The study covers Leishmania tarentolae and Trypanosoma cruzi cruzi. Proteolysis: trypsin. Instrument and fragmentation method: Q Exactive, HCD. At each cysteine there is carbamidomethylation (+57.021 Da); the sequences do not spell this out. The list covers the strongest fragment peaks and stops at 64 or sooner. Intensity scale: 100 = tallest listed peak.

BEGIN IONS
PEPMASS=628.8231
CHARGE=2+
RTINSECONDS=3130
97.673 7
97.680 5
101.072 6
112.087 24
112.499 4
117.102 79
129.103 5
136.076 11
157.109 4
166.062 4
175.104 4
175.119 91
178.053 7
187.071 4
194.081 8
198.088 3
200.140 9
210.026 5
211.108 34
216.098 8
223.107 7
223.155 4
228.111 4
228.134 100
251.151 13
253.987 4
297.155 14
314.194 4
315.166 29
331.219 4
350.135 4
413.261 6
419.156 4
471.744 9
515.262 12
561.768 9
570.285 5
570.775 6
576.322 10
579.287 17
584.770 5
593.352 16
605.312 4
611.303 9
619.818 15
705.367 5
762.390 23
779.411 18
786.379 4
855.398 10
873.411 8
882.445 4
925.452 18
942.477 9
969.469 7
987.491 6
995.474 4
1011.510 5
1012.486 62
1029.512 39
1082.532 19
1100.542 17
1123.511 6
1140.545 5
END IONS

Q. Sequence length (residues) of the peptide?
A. It has 10 residues.

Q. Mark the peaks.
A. 175.119 y1, 331.219 y2, 593.352 y4, 779.411 y6, 942.477 y7, 471.744 y7^2, 1029.512 y8, 515.262 y8^2, 579.287 y9^2, 228.134 b2, 315.166 b3, 1082.532 b9, 157.109 y1-H2O, 314.194 y2-NH3, 413.261 y3-NH3, 576.322 y4-NH3, 705.367 y5-NH3, 762.390 y6-NH3, 925.452 y7-NH3, 1011.510 y8-H2O, 1012.486 y8-NH3, 1140.545 y9-NH3, 570.285 y9-H2O^2, 570.775 y9-NH3^2, 211.108 b2-NH3, 297.155 b3-H2O, 200.140 a2, 619.818 precursor-H2O^2, 187.071 GE internal, 198.088 QS-H2O internal, 216.098 QS internal, 350.135 YGE internal, 101.072 immonium Q, 112.087 immonium R-NH3, 136.076 immonium Y

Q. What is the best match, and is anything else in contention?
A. {"VQSYGEYVRR": "secure"}

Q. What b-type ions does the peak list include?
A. b2, b3 and b9.